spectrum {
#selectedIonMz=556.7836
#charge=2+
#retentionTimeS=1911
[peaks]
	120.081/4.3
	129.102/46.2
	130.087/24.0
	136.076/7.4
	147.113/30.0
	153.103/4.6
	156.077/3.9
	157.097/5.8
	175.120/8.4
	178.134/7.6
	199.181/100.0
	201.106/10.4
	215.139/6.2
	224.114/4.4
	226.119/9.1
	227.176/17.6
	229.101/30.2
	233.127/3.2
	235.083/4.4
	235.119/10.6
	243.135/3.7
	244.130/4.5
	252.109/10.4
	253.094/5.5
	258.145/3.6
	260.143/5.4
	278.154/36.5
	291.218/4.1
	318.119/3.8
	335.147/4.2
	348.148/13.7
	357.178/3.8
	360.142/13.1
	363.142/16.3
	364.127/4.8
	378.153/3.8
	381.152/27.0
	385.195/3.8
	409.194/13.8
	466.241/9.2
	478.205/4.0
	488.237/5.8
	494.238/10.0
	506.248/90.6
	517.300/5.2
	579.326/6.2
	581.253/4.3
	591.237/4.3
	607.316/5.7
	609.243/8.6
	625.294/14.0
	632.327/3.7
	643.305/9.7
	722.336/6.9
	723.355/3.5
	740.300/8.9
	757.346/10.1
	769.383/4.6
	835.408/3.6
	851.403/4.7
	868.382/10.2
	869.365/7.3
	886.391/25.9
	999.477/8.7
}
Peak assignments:
ion	m/z
y(1)-H2O	129.102
y(1)-NH3	130.087
y(1)	147.113
a(2)	199.181
internal PM-CO	201.106
internal IE-CO	215.139
internal NH-CO	224.114
b(2)	227.176
internal PM	229.101
internal HP	235.119
internal IE	243.135
internal NH	252.109
y(2)-H2O	260.143
y(2)	278.154
internal IEN	357.178
internal PMM	360.142
internal ENH-H2O	363.142
internal ENH	381.152
y(3)	409.194
internal ENHP	478.205
y(4)-H2O	488.237
internal IENH	494.238
y(4)	506.248
a(5)	579.326
b(5)	607.316
y(5)	643.305
y(6)	757.346
b(7)	835.408
y(7)-H2O	868.382
y(7)-NH3	869.365
y(7)	886.391
y(8)	999.477
Match: LIENHPMMK [0.99]
Calculated monoisotopic mass: 1111.5518 Da
Backbone bonds with an ion: 8 of 8
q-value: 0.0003
Protein: Glycine reductase complex protein GrdC (grdC, Q73R51)
Location: 126-134
Protein's organism: Treponema denticola
Order not shown by the fragments: none

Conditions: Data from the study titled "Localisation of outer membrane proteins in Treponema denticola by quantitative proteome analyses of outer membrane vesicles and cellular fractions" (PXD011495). This sample is of Treponema denticola ATCC 35405 origin. Sample conditions: strain: ATCC 35405. The proteins had been digested by trypsin. MS2 spectra: HCD, acquired on Q Exactive.